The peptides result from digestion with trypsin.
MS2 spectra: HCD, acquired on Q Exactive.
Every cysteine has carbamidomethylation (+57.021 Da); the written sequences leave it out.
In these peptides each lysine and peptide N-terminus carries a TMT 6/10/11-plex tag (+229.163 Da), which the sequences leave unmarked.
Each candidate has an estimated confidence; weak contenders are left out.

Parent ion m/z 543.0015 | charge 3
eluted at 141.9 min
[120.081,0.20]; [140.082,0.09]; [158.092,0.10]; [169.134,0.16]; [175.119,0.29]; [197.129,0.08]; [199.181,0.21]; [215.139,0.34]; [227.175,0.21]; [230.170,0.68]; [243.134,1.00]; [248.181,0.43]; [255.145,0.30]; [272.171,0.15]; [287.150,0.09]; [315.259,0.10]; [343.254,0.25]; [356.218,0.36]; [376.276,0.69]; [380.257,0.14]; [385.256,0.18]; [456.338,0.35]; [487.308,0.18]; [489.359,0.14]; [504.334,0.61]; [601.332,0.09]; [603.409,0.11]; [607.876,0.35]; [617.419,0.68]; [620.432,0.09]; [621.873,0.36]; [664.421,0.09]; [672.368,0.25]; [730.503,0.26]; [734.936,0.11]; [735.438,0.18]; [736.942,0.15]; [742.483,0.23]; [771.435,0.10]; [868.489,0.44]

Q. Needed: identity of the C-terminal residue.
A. It is arginine (R).

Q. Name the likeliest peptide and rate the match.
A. {"ILFRPVASQ[Deamidated]LPR": 0.98}

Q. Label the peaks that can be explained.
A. 120.081 immonium F; 158.092 y_1-NH3; 175.119 y_1; 230.170 whole tag; 255.145 y_2-NH3; 272.171 y_2; 315.259 a_1; 343.254 b_1; 380.257 b_4^2; 385.256 y_3; 456.338 b_2; 601.332 y_5; 603.409 b_3; 621.873 b_9^2; 672.368 y_6; 742.483 b_4-NH3; 771.435 y_7; 868.489 y_8